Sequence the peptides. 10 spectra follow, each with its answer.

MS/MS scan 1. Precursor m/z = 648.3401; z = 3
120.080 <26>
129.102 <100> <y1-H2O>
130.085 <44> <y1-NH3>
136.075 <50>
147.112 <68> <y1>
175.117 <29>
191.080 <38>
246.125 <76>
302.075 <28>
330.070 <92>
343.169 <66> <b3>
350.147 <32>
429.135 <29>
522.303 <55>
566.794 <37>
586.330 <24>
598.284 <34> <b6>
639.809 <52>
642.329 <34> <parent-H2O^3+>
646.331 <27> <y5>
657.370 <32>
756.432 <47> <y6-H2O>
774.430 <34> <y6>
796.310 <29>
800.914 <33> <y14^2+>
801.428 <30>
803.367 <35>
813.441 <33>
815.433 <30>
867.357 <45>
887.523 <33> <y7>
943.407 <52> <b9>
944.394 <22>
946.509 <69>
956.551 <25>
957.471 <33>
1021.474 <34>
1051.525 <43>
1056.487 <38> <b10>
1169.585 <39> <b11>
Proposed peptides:
- RADPSASEELLKQEIEK - 90%
Mass error: -1.2 ppm | Order not shown by the fragments: R1-D3, P4-A6, S7-E9, Q13-E16

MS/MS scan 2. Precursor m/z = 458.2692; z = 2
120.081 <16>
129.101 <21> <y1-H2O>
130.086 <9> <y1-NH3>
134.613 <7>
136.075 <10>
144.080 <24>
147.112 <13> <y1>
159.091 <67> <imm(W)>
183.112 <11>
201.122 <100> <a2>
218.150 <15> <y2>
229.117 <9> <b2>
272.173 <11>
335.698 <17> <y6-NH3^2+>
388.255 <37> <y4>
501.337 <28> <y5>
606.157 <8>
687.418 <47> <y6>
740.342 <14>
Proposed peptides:
- DLWIGLAK - 99%
Mass error: +1.4 ppm | Order not shown by the fragments: D1-L2, G5-L6

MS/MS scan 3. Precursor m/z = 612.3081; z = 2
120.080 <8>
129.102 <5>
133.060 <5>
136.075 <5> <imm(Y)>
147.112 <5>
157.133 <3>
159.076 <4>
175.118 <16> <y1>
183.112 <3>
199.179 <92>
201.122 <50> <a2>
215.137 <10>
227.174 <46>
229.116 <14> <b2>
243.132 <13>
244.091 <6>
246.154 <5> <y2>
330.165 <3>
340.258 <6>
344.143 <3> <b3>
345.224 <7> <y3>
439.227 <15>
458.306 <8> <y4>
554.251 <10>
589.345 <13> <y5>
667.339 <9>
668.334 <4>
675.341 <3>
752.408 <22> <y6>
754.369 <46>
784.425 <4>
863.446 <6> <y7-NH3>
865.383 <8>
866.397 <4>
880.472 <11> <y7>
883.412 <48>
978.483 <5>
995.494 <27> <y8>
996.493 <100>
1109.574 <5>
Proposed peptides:
- DIDQYMIVAR - 99%
Mass error: +0.0 ppm | Order not shown by the fragments: D1-I2

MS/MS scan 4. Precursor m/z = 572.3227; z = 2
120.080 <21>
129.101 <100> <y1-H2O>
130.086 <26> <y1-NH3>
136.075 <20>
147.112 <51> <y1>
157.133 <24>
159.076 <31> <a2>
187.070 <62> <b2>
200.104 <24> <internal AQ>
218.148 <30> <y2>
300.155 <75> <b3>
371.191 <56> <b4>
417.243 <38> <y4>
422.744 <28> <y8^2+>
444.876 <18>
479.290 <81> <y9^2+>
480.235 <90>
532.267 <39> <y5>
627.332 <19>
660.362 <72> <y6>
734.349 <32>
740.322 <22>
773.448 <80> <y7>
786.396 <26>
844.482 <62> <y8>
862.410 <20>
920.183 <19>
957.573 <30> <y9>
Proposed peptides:
- GELALKDAQAK - 99%
Mass error: +1.1 ppm | Order not shown by the fragments: G1-E2, A8-Q9

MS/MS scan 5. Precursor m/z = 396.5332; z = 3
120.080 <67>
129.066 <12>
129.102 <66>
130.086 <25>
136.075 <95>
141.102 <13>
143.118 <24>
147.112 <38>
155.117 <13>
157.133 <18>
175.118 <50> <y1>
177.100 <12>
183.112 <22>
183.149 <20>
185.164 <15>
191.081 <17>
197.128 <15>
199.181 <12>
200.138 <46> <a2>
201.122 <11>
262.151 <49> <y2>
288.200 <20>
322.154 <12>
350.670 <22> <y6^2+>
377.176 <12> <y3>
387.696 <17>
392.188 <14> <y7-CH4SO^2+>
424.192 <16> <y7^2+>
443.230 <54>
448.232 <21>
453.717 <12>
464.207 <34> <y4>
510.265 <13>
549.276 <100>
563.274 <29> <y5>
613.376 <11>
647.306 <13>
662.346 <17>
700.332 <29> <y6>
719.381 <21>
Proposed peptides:
- NLLM(+15.99)HVSDSR - 99%
Mass error: +1.1 ppm | Order not shown by the fragments: N1-L3

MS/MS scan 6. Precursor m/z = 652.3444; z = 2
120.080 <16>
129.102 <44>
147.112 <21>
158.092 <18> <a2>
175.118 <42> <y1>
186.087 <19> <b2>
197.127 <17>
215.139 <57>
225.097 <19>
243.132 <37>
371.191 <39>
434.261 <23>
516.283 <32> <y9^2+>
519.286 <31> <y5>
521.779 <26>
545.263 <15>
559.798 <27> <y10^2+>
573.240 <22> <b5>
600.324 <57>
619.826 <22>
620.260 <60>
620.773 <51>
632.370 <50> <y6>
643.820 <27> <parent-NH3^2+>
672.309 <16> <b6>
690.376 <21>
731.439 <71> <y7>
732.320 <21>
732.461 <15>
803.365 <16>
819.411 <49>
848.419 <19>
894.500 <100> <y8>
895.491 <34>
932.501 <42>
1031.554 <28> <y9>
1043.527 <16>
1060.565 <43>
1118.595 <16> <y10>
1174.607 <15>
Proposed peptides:
- NASHYVISTVGR - 99%
Mass error: +4.8 ppm | Order not shown by the fragments: N1-A2, S8-G11

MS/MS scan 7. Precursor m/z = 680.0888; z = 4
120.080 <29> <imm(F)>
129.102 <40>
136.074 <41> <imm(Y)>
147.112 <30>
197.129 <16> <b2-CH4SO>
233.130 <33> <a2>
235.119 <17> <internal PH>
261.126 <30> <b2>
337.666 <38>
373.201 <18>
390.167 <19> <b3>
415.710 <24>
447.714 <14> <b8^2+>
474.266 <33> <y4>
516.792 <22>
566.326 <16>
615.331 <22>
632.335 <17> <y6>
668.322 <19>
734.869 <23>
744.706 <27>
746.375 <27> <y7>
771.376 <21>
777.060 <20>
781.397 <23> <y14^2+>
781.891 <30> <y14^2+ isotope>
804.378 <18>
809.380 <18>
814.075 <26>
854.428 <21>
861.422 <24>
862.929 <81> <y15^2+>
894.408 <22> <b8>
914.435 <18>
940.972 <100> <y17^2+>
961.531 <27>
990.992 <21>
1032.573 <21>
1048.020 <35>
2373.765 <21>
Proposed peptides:
- M(+15.99)LEPHNVGVYC(+57.02)VRPGFVNGTELGR - 90%
Mass error: +1.7 ppm | Order not shown by the fragments: M1-L2, P4-V7, C11-V17, G19-T20, E21-R24

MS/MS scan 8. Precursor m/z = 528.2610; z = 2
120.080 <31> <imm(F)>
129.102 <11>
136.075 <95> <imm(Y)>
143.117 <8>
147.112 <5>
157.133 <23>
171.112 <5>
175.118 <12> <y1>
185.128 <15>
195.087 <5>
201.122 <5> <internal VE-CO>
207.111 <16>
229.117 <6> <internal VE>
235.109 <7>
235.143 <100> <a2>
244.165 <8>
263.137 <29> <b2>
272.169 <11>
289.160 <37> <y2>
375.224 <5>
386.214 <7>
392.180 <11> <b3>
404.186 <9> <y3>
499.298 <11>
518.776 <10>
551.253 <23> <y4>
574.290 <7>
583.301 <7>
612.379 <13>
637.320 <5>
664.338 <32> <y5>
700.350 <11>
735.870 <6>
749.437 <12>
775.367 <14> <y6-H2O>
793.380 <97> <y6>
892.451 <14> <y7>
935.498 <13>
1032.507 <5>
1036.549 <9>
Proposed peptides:
- YVELFDNR - 99%
Mass error: -0.9 ppm | Order not shown by the fragments: none

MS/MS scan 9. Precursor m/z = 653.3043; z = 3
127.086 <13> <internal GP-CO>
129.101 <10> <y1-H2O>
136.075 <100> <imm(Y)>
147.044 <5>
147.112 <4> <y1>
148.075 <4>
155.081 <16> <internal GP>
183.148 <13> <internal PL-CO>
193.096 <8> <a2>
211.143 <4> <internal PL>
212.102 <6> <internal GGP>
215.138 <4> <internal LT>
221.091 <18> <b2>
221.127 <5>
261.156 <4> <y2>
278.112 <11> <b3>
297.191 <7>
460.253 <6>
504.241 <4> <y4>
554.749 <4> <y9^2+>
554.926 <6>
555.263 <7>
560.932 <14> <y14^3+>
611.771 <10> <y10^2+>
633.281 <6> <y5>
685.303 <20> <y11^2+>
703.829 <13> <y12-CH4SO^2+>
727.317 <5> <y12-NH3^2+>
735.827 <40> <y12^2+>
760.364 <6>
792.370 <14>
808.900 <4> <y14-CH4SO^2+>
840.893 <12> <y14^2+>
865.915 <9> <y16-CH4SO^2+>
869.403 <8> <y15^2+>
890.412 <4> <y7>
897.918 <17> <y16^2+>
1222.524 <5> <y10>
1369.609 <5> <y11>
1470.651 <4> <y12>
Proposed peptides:
- YGGPLTFNAM(+15.99)EKEENNK - 99%
Mass error: +1.2 ppm | Order not shown by the fragments: P4-L5, A9-M10, E11-K12, E14-N15

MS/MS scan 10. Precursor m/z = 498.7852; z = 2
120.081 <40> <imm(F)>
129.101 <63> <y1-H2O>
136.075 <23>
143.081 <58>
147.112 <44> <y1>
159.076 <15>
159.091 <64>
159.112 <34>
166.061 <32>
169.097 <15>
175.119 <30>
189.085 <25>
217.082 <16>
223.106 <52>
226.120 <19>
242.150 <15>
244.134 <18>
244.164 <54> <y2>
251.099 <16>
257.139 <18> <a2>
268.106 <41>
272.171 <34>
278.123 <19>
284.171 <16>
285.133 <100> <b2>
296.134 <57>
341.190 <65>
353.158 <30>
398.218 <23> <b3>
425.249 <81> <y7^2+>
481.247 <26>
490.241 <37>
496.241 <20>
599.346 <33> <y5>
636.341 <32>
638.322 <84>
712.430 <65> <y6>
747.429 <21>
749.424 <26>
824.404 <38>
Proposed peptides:
- FHIQVQPK - 95%
Mass error: +0.6 ppm | Order not shown by the fragments: Q4-Q6

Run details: Sampled organism(s): Caenorhabditis elegans. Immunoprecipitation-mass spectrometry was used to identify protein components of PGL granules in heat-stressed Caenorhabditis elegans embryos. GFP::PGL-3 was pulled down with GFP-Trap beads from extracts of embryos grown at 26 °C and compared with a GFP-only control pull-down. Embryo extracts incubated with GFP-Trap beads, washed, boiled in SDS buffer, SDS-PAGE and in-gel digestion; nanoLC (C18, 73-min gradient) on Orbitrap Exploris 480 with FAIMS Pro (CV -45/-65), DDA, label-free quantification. Experimental condition: material: embryos; treatment: heat stress (26 °C); extract: GFP-Trap immunoprecipitation. The digesting enzyme was trypsin. The mass spectrometer used was Orbitrap Exploris 480, with HCD as the fragmentation method.